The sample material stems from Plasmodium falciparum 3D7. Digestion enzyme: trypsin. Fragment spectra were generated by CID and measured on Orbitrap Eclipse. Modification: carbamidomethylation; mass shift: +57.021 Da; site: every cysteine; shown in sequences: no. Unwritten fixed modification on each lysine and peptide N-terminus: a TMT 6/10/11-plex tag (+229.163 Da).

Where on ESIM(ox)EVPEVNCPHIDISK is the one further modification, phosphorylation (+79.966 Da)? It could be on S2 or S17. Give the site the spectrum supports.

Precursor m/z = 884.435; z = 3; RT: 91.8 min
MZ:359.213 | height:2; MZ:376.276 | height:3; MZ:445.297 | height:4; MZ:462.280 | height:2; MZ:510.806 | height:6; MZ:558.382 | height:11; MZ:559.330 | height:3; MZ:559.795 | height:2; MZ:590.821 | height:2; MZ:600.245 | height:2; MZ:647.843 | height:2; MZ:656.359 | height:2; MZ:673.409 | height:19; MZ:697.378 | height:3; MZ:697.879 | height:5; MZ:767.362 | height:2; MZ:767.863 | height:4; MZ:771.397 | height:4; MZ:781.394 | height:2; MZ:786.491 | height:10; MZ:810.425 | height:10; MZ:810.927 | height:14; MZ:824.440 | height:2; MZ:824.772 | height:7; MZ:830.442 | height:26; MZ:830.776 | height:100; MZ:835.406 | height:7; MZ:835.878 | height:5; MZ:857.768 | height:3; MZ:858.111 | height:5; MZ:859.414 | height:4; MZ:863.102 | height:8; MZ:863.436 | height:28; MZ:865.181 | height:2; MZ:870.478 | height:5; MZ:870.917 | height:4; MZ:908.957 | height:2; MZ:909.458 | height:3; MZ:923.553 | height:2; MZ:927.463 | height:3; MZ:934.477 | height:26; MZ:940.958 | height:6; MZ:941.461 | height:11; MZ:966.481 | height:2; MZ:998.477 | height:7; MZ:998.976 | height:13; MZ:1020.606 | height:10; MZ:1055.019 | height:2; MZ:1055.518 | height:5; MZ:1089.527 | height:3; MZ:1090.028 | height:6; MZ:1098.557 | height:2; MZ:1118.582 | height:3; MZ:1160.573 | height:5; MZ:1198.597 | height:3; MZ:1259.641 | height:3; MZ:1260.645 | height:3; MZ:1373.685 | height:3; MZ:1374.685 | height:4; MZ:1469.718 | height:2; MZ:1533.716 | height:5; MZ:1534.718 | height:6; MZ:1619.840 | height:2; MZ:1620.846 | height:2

ESIM(ox)EVPEVNCPHIDIS(ph)K, with S17 as the site. Supporting ion data: b5 at 835.406, b6 at 934.477 and b14++ at 940.958. Fit: S17, not S2.

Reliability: 99%
Interpreted peaks: 359.213 -> b1, 376.276 -> y1, 445.297 -> y2-H3PO4, 462.280 -> y6-H3PO4++, 510.806 -> y7-H3PO4++, 558.382 -> y3-H3PO4, 559.330 -> b3, 559.795 -> y7++, 590.821 -> y8-H3PO4++, 600.245 -> internal PEVNC, 647.843 -> y9-H3PO4++, 656.359 -> y3, 673.409 -> y4-H3PO4, 697.378 -> y10-H3PO4++, 697.879 -> y10-H3PO4++ M+1, 786.491 -> y5-H3PO4, 810.425 -> y12-H3PO4++, 810.927 -> y12-H3PO4++ M+1, 835.406 -> b5, 859.414 -> y12++, 863.102 -> precursor-CH4SO+++, 870.478 -> b6-CH4SO, 923.553 -> y6-H3PO4, 934.477 -> b6, 940.958 -> b14++, 941.461 -> b14++ M+1, 998.477 -> b15++, 998.976 -> b15++ M+1, 1020.606 -> y7-H3PO4, 1055.019 -> b16++, 1055.518 -> b16++ M+1, 1089.527 -> b17-H3PO4++, 1090.028 -> b17-H3PO4++ M+1, 1118.582 -> y7, 1160.573 -> b8, 1259.641 -> b9, 1260.645 -> b9 M+1, 1373.685 -> b10, 1374.685 -> b10 M+1, 1469.718 -> b11-CH4SO, 1533.716 -> b11, 1534.718 -> b11 M+1, 1619.840 -> y12-H3PO4, 1620.846 -> y12-H3PO4 M+1